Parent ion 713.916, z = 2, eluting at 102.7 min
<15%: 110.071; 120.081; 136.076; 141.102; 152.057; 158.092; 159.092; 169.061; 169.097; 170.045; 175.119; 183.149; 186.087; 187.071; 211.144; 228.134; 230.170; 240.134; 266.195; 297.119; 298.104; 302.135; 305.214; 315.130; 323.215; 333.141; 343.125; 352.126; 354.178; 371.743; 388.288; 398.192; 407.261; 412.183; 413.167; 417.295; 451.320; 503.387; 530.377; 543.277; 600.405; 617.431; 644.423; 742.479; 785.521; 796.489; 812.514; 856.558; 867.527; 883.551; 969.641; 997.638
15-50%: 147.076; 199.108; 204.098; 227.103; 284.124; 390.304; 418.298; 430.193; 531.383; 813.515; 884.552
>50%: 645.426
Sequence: [+304.2071]-ILNPAAIPEGQ
Conf.: confident
Runners-up: none
Modifications: a TMTpro tag on the N-terminus; Cleavages seen: 10 of 10; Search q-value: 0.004; Organism: Homo sapiens; Measured neutral mass: 1425.817 Da
Annotated peaks: [(645.426, "b3"), (227.103, "internal-PE"), (430.193, "y4"), (418.298, "b1"), (199.108, "internal-PE-CO"), (884.552, "b6"), (531.383, "b2"), (813.515, "b5"), (284.124, "internal-PEG"), (204.098, "y2"), (390.304, "a1"), (147.076, "y1"), (305.214, "whole tag"), (187.071, "y2-NH3"), (315.130, "y3-H2O"), (412.183, "y4-H2O"), (856.558, "a6"), (785.521, "a5"), (617.431, "a3"), (333.141, "y3"), (240.134, "internal-PAA"), (742.479, "b4"), (169.097, "internal-PA"), (796.489, "b5-NH3"), (997.638, "b7"), (543.277, "y5"), (413.167, "y4-NH3"), (141.102, "internal-PA-CO"), (867.527, "b6-NH3"), (186.087, "y2-H2O"), (228.134, "internal-LN"), (211.144, "internal-IP"), (503.387, "a2"), (354.178, "internal-NPAA"), (183.149, "internal-IP-CO"), (969.641, "a7")]

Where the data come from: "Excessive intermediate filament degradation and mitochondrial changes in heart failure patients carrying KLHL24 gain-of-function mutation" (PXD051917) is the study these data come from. The sample is from Homo sapiens. Proteins were proteolysed with trypsin. Acquisition: HCD on Orbitrap Exploris 480.